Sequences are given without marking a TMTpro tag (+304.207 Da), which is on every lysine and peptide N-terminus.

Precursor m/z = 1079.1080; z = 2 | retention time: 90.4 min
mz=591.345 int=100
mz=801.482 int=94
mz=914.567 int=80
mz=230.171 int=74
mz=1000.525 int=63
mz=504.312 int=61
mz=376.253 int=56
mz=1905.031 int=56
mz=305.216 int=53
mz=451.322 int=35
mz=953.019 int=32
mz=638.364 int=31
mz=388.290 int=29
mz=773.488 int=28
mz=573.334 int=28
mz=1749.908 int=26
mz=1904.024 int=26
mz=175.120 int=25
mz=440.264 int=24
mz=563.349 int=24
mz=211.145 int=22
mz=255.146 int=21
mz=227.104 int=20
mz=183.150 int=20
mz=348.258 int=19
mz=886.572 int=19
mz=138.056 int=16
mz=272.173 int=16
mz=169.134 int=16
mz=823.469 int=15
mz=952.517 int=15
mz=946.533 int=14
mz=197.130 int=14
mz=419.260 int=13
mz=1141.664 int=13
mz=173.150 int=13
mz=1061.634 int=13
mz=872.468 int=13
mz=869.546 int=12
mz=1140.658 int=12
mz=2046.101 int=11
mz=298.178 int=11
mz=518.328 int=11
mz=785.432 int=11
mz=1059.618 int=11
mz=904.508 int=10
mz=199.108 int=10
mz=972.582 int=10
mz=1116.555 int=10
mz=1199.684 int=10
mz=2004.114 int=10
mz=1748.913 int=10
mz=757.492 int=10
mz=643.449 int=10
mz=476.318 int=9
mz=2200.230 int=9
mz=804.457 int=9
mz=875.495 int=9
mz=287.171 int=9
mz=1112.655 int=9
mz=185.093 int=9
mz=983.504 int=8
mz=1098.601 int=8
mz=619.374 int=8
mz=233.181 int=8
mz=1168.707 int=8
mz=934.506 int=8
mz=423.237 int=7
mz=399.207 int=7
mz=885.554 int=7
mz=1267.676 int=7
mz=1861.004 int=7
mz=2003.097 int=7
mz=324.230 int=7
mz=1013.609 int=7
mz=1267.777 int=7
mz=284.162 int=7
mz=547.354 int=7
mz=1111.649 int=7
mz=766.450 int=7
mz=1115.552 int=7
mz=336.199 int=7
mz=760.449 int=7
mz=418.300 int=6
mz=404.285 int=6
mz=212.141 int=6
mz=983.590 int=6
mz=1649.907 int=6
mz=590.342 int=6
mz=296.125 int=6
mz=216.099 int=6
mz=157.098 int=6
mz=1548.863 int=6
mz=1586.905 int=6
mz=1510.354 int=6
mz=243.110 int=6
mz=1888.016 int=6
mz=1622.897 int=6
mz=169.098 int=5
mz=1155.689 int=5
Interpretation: NVTGQAALFQGPSMK
Reliability: 90%
Formula: C83[13C]14H159N21[15N]4O27S | Calculated monoisotopic mass: 2156.1909 Da | Explained intensity: 12% | Protein match: Phosphatase and actin regulator 3 (Phactr3, Q8BYK5) | Protein positions: 247-261 | Order taken from the database: G4-Q5, F9-Q10, P12-M14
Peak identities:
| m/z | ion |
|---|---|
| 305.216 | tag ion |
| 451.322 | y(1) |
| 823.469 | y(5) |
| 946.533 | b(7) |
| 419.260 | b(1) |
| 518.328 | b(2) |
| 1059.618 | b(8) |
| 804.457 | b(5) |
| 875.495 | b(6) |
| 1098.601 | y(7) |
| 619.374 | b(3) |
| 934.506 | y(6)-17 |
| 766.450 | y(4) |

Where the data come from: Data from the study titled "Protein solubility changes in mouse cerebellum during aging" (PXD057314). Material from Mus musculus was analysed. Sample details: run type: fraction series; material: cerebellum; fraction: 20. Enzymatic digestion was performed using trypsin. Instrument: Orbitrap Exploris 480 (fragmentation by HCD).